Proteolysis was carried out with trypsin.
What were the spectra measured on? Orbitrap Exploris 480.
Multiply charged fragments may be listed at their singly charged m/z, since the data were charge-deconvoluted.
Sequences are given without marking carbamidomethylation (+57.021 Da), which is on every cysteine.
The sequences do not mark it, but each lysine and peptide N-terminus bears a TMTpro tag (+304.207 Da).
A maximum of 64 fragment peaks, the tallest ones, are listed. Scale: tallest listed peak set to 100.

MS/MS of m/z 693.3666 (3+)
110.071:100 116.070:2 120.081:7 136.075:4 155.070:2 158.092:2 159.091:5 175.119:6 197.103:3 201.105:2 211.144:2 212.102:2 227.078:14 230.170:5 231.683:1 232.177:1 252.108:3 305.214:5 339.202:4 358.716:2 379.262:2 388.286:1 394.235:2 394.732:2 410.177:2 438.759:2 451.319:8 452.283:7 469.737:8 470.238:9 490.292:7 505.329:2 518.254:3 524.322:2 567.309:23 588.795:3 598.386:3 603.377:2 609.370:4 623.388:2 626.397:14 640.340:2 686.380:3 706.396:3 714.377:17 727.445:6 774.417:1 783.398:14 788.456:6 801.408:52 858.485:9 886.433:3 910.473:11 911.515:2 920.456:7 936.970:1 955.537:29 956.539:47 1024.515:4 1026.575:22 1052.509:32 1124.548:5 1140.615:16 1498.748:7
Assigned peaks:
y1 +R	175.119
y5	626.397
y6 +T	727.445
y7 +M	858.485
y8 +P	955.537
y9 +A	1026.575
y10 +N	1140.615
b1 +F	452.283
b2 +D	567.309
b3 +F	714.377
b4 +S	801.408
b5^2 +H	469.737
b6 +N	1052.509
y1-17	158.092
y5-17	609.370
b4-18	783.398
b5-18	920.456
a3	686.380
a6	1024.515
internal PL	211.144
internal HN	252.108
internal PLQ	339.202
internal SHNA	410.177
Imm-H	110.071
Imm-F	120.081
tag ion	305.214
b5^2 13C	470.238
Hits:
1) FDFSHNAPMTPLQIR - very high
PTMs: only the fixed ones
Calculated monoisotopic mass: 2077.0740 Da
Bond coverage: 11 of 14
Order taken from the database: P11-I14